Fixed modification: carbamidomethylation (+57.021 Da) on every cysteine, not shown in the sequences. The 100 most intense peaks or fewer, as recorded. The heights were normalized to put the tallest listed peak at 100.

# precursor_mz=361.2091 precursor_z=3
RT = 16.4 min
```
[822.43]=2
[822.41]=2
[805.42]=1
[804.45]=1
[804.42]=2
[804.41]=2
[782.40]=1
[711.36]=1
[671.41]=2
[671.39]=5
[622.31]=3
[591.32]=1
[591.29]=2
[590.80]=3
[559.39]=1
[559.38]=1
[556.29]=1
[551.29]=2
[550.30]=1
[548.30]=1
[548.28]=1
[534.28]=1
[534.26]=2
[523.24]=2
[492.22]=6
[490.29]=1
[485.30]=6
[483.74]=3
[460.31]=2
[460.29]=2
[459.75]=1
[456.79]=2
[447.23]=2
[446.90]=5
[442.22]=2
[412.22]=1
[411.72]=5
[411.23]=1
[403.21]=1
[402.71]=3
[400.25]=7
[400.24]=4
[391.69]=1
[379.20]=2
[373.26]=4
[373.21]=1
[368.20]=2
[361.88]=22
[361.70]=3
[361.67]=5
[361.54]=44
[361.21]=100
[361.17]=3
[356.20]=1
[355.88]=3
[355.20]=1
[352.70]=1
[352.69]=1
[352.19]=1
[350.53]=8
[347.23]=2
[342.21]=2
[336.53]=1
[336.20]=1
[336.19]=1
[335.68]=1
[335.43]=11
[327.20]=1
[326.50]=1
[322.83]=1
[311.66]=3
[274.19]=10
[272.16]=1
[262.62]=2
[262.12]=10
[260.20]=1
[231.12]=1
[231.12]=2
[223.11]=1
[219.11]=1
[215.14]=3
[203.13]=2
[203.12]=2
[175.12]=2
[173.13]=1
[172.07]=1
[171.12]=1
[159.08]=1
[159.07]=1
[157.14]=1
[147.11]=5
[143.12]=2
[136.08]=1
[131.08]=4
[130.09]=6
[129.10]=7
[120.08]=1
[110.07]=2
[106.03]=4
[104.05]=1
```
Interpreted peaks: Imm-H (110.07); y1-H2O+ (129.10); y1-NH3+ (130.09); y1+ (147.11); y2+ (260.20); b4++ (262.12); b4++ iso1 (262.62); b5++ (311.66); y3+ (347.23); precursor-H2O+++ (355.20); precursor+++ (361.21); precursor+++ iso1 (361.54); precursor+++ iso2 (361.88); b6++ (368.20); b7-H2O++ (402.71); b7-NH3++ (403.21); b7++ (411.72); b7++ iso1 (412.22); b8-NH3++ (459.75); y4+ (460.31); b4+ (523.24); y5+ (559.38); b5+ (622.31); b7-H2O+ (804.41); b7-H2O+ iso1 (805.42); b7+ (822.43)
Best candidate: HRNDVISIK
Probability correct: 0.99
Close rivals: none close
Mods: none
Share of listed intensity explained: 58%
Cleavages seen: 5 of 8
Stretches of unproven order: H1-D4

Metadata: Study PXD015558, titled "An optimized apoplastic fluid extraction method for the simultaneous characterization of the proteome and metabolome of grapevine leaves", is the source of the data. The biological material was derived from Vitis vinifera. Experimental condition: material: leaf apoplastic fluid; extract: apoplastic proteins, methanol/ammonium acetate precipitated, in-gel trypsin digest. The proteins were cleaved with trypsin. MS instrument: TripleTOF 6600.